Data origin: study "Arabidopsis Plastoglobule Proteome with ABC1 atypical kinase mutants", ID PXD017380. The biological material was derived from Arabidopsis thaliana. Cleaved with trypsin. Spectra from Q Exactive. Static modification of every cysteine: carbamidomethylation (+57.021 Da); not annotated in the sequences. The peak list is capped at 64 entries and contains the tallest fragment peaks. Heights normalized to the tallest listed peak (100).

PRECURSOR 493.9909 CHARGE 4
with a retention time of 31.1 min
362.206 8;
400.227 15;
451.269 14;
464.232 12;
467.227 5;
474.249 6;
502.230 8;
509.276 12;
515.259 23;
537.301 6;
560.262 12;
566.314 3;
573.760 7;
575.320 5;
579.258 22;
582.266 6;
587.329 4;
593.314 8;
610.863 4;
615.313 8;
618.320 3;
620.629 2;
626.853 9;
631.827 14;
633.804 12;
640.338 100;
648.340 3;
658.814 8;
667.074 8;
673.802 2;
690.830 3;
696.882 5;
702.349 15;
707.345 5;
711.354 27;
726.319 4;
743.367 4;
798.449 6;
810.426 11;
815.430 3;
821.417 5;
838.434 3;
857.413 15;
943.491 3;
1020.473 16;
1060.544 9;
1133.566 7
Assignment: LDHQVNFGDHVAMFGSAK
Posterior probability: 0.99
Formula: C87H129N25O26S
Monoisotopic mass: 1971.9261 Da
Precursor mass error: +4.2 ppm
Intensity explained: 26%
Bond coverage: 9 of 17
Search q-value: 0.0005
Neutral mass: 1971.934 Da
Residues whose order the peaks leave open: D2-V5, G8-D9, A12-M13, G15-K18
What each peak is:
362.206 8 y4;
400.227 15 ?;
451.269 14 ?;
464.232 12 ?;
467.227 5 ?;
474.249 6 y9^2+;
502.230 8 ?;
509.276 12 y5;
515.259 23 ?;
537.301 6 ?;
560.262 12 y11^2+;
566.314 3 ?;
573.760 7 b10-17^2+;
575.320 5 ?;
579.258 22 ?;
582.266 6 b10^2+;
587.329 4 ?;
593.314 8 b5;
610.863 4 ?;
615.313 8 ?;
618.320 3 ?;
620.629 2 y17^3+;
626.853 9 ?;
631.827 14 ?;
633.804 12 y12^2+;
640.338 100 ?;
648.340 3 ?;
658.814 8 b12-17^2+;
667.074 8 ?;
673.802 2 ?;
690.830 3 y13^2+;
696.882 5 ?;
702.349 15 ?;
707.345 5 b6;
711.354 27 y7;
726.319 4 ?;
743.367 4 ?;
798.449 6 ?;
810.426 11 y8;
815.430 3 ?;
821.417 5 ?;
838.434 3 ?;
857.413 15 ?;
943.491 3 ?;
1020.473 16 ?;
1060.544 9 ?;
1133.566 7 ?